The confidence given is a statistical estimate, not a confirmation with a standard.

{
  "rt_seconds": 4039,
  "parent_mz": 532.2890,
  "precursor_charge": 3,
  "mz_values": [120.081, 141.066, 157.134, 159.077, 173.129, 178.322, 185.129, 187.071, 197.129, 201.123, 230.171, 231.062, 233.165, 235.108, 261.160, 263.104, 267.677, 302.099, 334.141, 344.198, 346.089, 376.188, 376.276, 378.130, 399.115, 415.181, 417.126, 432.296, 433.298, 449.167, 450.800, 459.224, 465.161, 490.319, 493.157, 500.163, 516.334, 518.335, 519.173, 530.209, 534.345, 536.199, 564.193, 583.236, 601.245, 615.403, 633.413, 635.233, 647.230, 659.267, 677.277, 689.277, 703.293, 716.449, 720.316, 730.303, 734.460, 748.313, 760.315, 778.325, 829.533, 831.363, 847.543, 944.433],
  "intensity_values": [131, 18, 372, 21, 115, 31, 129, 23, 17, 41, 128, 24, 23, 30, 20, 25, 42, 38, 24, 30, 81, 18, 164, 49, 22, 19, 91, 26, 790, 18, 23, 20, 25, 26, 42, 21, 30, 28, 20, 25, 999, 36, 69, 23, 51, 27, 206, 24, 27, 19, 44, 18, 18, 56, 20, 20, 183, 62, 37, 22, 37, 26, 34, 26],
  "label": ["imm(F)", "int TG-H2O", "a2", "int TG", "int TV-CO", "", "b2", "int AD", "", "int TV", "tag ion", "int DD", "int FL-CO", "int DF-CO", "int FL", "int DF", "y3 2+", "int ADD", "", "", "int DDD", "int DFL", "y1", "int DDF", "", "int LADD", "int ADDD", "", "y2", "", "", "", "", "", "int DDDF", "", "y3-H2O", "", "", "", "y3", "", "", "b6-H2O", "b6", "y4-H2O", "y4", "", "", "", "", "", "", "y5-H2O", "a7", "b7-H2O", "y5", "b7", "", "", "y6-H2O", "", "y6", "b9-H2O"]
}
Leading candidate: ALADDDFLTVTGK[TMT6plex] (high)
Elemental formula: C68[13C]4H116N15[15N]O24
Matched intensity: 86%
Cleavages seen: 8 of 12
Protein: DNA replication licensing factor MCM4 (MCM4, P33991)
Position in protein: 846-858
Neutral mass: 1593.845 Da
Residues whose order the peaks leave open: A1-L2, A3-D6

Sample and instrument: Origin (species): Homo sapiens. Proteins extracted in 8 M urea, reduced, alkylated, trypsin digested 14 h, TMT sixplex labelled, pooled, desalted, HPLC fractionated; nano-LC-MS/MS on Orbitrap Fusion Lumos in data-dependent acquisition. Sample details: material: cultured cells. Cleaved with trypsin. Note that the data were acquired on Orbitrap Fusion Lumos with HCD fragmentation.